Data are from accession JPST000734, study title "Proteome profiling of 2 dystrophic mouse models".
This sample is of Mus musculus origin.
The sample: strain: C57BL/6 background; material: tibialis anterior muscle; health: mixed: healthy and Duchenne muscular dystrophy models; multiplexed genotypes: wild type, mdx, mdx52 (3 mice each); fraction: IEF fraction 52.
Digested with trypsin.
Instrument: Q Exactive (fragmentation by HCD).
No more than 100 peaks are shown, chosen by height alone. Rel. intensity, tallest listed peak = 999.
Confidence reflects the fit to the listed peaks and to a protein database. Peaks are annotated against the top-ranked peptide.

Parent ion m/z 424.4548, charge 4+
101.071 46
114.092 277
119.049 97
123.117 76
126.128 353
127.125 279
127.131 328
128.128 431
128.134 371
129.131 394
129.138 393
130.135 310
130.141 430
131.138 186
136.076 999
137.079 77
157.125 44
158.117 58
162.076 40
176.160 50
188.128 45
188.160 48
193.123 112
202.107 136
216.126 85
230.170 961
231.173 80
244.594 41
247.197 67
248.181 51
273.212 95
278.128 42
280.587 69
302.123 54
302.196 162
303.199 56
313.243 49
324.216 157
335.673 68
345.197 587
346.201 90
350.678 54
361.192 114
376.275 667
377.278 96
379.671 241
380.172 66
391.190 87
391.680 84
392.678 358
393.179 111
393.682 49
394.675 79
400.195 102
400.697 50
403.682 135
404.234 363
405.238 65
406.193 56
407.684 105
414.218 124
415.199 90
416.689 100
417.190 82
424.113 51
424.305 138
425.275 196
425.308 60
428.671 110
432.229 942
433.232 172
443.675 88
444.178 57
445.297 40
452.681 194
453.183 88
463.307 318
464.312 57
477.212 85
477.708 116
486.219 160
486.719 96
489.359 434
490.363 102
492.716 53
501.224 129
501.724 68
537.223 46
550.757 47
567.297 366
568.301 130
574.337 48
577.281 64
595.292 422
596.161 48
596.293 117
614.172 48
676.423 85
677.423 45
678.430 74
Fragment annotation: no assignments
Putative IDs: no peptide assigned
Measured neutral mass: 1693.790 Da